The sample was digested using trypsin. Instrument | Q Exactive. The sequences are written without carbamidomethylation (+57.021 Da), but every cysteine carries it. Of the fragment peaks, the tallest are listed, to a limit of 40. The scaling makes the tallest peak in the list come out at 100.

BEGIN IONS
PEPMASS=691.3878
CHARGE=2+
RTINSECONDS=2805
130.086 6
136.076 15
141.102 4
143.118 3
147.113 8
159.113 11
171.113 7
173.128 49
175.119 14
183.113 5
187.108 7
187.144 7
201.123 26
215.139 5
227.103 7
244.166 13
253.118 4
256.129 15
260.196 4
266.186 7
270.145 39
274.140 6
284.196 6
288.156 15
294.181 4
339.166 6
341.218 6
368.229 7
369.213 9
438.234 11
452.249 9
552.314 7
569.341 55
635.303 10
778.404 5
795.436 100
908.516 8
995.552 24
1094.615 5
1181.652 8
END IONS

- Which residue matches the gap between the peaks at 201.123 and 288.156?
  The gap amounts to 87.033; the matching residue is serine (S) at residue mass 87.032.

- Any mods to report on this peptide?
  No, there is none to report.

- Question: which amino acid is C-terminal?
  Arginine, i.e. R.

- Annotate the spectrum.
  * 175.119 = y(1) +R
* 569.341 = y(5)
* 795.436 = y(7) +PE
* 908.516 = y(8) +I
* 995.552 = y(9) +S
* 1094.615 = y(10) +V
* 1181.652 = y(11) +S
* 201.123 = b(2) +SL
* 288.156 = b(3) +S
* 368.229 = y(3)-NH3
* 552.314 = y(5)-NH3
* 778.404 = y(7)-NH3
* 183.113 = b(2)-H2O
* 270.145 = b(3)-H2O
* 369.213 = b(4)-H2O
* 173.128 = a(2)
* 159.113 = internal SV-CO
* 187.108 = internal SV
* 227.103 = internal PE
* 256.129 = internal SVS-H2O
* 274.140 = internal SVS

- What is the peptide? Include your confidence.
  * SLSVSIPEPSPLR - 99%

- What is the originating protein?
  Aggrecan core protein (ACAN, F7C3C6), residues 28 to 40.